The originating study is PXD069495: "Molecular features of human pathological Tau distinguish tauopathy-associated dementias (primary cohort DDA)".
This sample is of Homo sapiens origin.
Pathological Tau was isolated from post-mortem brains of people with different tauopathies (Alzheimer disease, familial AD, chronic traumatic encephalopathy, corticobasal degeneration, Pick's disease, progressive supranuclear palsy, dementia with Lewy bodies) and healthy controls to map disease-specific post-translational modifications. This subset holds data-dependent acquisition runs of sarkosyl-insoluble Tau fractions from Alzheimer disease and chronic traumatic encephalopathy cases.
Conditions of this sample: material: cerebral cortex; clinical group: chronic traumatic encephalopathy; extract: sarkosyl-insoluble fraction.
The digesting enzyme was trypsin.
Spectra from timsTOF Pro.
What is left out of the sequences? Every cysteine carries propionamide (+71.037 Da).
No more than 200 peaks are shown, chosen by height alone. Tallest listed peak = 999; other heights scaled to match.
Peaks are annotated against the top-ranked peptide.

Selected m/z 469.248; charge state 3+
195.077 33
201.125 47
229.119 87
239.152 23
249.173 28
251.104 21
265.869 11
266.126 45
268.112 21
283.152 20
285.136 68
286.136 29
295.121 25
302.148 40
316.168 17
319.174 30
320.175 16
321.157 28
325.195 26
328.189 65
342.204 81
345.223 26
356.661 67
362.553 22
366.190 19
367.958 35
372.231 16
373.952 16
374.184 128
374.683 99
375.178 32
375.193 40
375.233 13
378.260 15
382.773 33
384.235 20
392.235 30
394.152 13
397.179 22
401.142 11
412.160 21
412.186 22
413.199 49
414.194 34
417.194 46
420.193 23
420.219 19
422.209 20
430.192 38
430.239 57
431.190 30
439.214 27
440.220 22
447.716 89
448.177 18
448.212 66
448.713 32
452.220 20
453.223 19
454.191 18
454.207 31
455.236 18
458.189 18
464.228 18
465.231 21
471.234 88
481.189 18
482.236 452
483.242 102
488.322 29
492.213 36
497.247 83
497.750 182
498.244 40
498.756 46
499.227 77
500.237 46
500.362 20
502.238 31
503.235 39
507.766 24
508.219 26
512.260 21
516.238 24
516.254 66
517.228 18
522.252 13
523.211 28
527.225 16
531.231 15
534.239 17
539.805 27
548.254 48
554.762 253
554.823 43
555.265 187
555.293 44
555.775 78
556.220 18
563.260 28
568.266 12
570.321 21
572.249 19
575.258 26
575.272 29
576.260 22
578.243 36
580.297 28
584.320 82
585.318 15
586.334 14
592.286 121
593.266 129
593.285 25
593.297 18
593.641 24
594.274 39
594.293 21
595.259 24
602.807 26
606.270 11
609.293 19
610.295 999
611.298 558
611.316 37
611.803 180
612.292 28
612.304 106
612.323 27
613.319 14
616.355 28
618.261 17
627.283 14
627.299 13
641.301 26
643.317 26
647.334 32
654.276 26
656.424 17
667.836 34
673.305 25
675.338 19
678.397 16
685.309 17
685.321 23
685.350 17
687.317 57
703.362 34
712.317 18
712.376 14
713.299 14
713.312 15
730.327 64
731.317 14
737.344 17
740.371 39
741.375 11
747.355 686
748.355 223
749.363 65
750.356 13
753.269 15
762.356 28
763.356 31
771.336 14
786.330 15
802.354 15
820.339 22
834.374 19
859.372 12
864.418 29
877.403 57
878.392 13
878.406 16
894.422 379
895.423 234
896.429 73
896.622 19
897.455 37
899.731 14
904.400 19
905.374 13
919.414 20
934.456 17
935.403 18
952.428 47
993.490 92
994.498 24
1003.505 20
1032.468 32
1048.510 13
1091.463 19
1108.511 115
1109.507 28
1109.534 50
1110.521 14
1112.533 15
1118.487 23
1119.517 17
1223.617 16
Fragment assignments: 319.174 = y3, 482.236 = y4, 610.295 = y5, 747.355 = y6, 374.184 = y6(2+), 894.422 = y7, 447.716 = y7(2+), 993.490 = y8, 497.247 = y8(2+), 1108.511 = y9, 554.762 = y9(2+), 611.316 = y10(2+), 667.836 = y11(2+), 302.148 = y3-NH3, 464.228 = y4-H2O, 592.286 = y5-H2O, 593.266 = y5-NH3, 730.327 = y6-NH3, 877.403 = y7-NH3, 703.362 = precursor(2+), 201.125 = internal-ID-CO, 229.119 = internal-ID, 251.104 = internal-YS, 266.126 = internal-HQ, 285.136 = internal-FH, 328.189 = internal-IDV, 342.204 = internal-LID, 499.227 = internal-DVFH, 512.260 = internal-VFHQ, 576.260 = internal-FHQY, 374.683 = y6(2+) iso1, 483.242 = y4 iso1, 555.265 = y9(2+) iso1, 593.285 = y5-H2O iso1, 611.298 = y5 iso1, 748.355 = y6 iso1, 749.363 = y6 iso2, 878.406 = y7-NH3 iso1, 895.423 = y7 iso1, 896.429 = y7 iso2, 994.498 = y8 iso1, 1109.507 = y9 iso1
Best hit: ALIDVFHQYSGR (confidence 0.99)
Chemical formula: C64H96N18O18
Calculated monoisotopic mass: 1404.7150 Da
Share of listed intensity explained: 57%
Source protein: Protein S100-B (S100B, P04271)
Position in protein: 10-21
Taxon: Homo sapiens
Precursor neutral mass: 1404.722 Da
Order not fixed by the main ion series: S10-R12